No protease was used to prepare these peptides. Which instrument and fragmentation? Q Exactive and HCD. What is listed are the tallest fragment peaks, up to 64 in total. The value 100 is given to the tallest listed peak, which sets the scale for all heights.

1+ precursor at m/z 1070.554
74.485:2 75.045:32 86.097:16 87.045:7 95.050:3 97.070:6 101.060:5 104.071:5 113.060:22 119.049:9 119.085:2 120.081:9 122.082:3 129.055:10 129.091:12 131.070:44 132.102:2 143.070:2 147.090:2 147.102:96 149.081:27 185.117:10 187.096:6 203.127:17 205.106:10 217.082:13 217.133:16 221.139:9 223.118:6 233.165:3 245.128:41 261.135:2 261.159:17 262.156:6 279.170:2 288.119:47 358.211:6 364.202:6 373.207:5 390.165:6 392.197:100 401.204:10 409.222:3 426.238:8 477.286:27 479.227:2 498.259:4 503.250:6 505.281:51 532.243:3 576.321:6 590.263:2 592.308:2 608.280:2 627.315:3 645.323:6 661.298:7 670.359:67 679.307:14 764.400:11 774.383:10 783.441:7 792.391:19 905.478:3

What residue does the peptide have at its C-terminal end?
Phenylalanine (F)

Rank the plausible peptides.
SEALPFFLF [0.99]

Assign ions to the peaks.
ion	m/z
imm. L/I	86.097
imm. F	120.081
b2+	217.082
y2-H2O+	261.159
y2+	279.170
b3+	288.119
internal-LPF	358.211
a4+	373.207
internal-PFF	392.197
b4+	401.204
y3+	426.238
b5+	498.259
internal-LPFF	505.281
b6-H2O+	627.315
b6+	645.323
y5+	670.359
a7+	764.400
b7-H2O+	774.383
y6+	783.441
b7+	792.391
b8+	905.478

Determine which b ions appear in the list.
b2, b3, b4, b5, b6, b7 and b8.

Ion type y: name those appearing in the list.
y2, y3, y5 and y6.

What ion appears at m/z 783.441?
m/z 783.441 is assigned as y6+, that is, the last 6 residues (LPFFLF), charge 1+.